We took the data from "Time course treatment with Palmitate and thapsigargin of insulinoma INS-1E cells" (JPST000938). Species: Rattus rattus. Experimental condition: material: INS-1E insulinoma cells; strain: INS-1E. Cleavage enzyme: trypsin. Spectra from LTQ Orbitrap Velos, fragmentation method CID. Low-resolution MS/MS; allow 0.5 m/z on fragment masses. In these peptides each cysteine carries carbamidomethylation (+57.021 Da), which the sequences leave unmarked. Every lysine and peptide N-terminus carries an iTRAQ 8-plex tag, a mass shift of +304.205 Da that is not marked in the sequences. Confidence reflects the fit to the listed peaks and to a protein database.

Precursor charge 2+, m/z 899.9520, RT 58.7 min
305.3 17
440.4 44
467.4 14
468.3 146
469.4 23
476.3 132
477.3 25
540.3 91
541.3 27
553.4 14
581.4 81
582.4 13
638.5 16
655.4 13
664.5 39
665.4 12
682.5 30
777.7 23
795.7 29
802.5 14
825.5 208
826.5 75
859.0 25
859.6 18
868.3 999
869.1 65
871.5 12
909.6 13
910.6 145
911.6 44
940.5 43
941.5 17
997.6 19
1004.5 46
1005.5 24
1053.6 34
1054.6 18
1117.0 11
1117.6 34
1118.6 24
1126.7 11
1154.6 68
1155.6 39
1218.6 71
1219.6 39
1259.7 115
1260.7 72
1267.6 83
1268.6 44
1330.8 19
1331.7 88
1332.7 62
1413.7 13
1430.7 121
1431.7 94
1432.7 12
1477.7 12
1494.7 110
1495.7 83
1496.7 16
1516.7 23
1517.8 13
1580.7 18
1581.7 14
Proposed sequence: YLTLDSFDAM(ox)FR
Match confidence: near certain
PTMs: oxidation on M10
Formula: C75[13C]7H123N18[15N]O24S
Calculated monoisotopic mass: 1797.8914 Da
Mass error: -1.1 ppm
Bond coverage: 8 of 11
Precursor neutral mass: 1797.889 Da
Matched peaks: 440.4 -> a1, 468.3 -> b1, 540.3 -> y4, 541.3 -> y4 iso1, 553.4 -> a2, 581.4 -> b2, 582.4 -> b2 iso1, 664.5 -> b3-H2O, 665.4 -> b3-H2O iso1, 682.5 -> b3, 777.7 -> b4-H2O, 795.7 -> b4, 910.6 -> b5, 911.6 -> b5 iso1, 997.6 -> b6, 1004.5 -> y8, 1005.5 -> y8 iso1, 1117.6 -> y9, 1118.6 -> y9 iso1, 1126.7 -> b7-H2O, 1218.6 -> y10, 1219.6 -> y10 iso1, 1259.7 -> b8, 1260.7 -> b8 iso1, 1330.8 -> b9, 1331.7 -> y11, 1332.7 -> y11 iso1